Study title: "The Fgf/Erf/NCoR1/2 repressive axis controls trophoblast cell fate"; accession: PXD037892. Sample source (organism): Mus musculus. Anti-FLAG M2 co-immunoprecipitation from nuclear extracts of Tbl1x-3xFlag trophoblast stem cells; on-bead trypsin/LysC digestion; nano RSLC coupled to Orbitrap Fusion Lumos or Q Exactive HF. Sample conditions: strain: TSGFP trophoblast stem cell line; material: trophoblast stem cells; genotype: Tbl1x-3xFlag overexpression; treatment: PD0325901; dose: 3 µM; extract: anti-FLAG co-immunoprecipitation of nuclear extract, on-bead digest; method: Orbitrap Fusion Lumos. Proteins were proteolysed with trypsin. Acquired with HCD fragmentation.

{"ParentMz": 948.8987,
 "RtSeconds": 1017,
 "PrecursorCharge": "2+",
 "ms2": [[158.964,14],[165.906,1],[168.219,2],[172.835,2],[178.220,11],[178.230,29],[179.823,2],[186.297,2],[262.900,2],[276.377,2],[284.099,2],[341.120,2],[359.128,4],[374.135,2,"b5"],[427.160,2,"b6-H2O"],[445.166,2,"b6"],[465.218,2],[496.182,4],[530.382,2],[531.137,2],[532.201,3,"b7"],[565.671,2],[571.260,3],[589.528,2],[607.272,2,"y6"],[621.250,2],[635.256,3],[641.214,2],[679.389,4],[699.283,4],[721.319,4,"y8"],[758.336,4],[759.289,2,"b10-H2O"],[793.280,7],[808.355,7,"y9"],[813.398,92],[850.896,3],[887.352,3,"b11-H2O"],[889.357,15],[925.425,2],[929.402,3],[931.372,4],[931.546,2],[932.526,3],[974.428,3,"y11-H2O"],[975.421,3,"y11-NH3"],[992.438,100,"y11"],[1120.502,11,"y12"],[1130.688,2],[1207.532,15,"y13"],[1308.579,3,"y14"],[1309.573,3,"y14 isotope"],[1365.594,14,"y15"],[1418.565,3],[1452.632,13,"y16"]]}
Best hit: DGSGGASGTSQPSSGGGSSNSR
Certainty: 90%
Lower-ranked matches: nothing close
Mods: none; Formula: C69H113N27O36; Precursor mass error: -0.7 ppm; Taxon: Mus musculus; Measured neutral mass: 1895.783 Da; Residues the ladder does not order: D1-G5, P12-S13, G17-R22